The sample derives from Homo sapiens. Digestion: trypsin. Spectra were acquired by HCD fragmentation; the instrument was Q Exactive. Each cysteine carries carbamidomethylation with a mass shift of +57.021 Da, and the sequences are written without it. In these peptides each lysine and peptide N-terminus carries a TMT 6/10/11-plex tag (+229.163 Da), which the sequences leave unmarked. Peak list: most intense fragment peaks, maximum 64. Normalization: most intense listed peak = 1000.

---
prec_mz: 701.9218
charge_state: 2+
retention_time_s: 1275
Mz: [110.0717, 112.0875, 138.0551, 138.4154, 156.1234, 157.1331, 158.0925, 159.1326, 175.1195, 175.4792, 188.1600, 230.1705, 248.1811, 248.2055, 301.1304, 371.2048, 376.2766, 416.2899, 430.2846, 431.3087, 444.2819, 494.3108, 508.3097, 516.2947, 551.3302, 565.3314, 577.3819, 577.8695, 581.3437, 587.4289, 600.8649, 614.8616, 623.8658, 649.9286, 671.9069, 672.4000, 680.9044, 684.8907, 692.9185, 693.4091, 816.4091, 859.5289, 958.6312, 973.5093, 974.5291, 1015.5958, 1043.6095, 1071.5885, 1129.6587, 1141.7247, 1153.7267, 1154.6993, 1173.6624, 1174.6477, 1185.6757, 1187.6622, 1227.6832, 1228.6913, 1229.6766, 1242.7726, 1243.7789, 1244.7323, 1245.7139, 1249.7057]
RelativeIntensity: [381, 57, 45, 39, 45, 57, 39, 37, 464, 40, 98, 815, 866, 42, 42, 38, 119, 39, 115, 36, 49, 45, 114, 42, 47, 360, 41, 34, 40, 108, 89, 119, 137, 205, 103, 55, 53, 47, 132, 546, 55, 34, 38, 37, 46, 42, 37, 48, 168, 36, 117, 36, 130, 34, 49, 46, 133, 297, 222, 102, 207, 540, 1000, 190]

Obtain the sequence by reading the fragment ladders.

Precursor m/z 701.9218, charge 2+, neutral mass 1401.829 Da.

The y-ion series, read from the C-terminus, with a start of 19.018 (water plus a proton):
y1 175.1195: +156.1017 = R
y? 516.2947: +341.1752 = a gap (residues unknown)
y? 816.4091: +300.1144 = maybe H + Y, or N + W; order not shown
Delta mass, final y ion to intact peptide (MH+): 586.43 = K(+229.16) with the terminal +229.16

Reading from the N-terminal end, the b series starts at a proton (1.007):
b1 587.4289: +586.4216 = K(+229.16) with the terminal +229.16
b? 1015.5958: +428.1669 = a gap (residues unknown)
b? 1129.6587: +114.0629 = N
MH+ minus water minus the last b ion: 255.17 = maybe R + V; order not shown

The complement of y 516.2947 lies 128.05 from b 1015.5958: Q
The complement of y 175.1195 lies 99.07 from b 1129.6587: V

The steps fix K<gap 300.1144>QNVR, where a mass stands for residues that they leave open.

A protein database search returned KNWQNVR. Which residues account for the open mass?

The gap of 300.1144 is NW, calculated 300.122.
Calculated mass 1401.825 Da; observed 1401.829 Da.

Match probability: 0.90
Annotation: 175.12 y1, 516.29 y4, 816.41 y6, 587.43 b1, 1015.60 b4, 508.31 b4^2, 1129.66 b5, 565.33 b5^2, 614.86 b6^2, 158.09 y1-NH3, 371.20 y3-NH3, 692.92 prec-H2O^2, 693.41 prec-NH3^2, 112.09 imm. R-NH3, 230.17 tag ion